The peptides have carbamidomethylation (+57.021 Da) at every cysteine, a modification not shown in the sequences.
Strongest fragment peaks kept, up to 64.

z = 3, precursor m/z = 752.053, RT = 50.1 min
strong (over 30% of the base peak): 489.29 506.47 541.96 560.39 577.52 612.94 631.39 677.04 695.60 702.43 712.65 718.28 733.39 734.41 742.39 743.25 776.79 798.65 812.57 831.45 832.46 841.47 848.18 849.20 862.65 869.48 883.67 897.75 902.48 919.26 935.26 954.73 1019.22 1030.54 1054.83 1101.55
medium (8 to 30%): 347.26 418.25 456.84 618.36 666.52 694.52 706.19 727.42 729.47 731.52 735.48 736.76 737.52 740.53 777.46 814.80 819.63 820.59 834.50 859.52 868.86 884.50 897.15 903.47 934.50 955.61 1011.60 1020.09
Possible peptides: {"AREEAAAAAAVAAAQAEAAAAAEAK": 0.99}
Modifications: none | Formula: C93H156N30O35 | Theoretical neutral mass: 2253.1349 Da | Matched intensity: 57% | Bond coverage: 16 of 24 | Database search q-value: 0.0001 | Neutral mass: 2253.137 Da
Annotated peaks: y3 at 347.26, y4 at 418.25, y5 at 489.29, y6 at 560.39, y7 at 631.39, y8 at 702.43, y9 at 831.45, y10 at 902.48, y11 at 1030.54, y12 at 1101.55, b9 at 841.47, b10^2 at 456.84, b11 at 1011.60, b11^2 at 506.47, b12^2 at 541.96, b13^2 at 577.52, b14^2 at 612.94, b15^2 at 677.04, b16^2 at 712.65, b17^2 at 776.79, b18^2 at 812.57, b19^2 at 848.18, b20^2 at 883.67, b21^2 at 919.26, b22^2 at 954.73, b23^2 at 1019.22, b24^2 at 1054.83, y9 13C at 832.46, y10 13C at 903.47

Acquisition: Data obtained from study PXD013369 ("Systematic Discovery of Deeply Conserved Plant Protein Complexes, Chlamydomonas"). The analysed material came from Chlamydomonas reinhardtii. Recorded for this sample: run type: fraction series; material: whole cells; fraction: 50. Protease used: trypsin. Dissociation method: CID. Fragment tolerance: 0.5 m/z.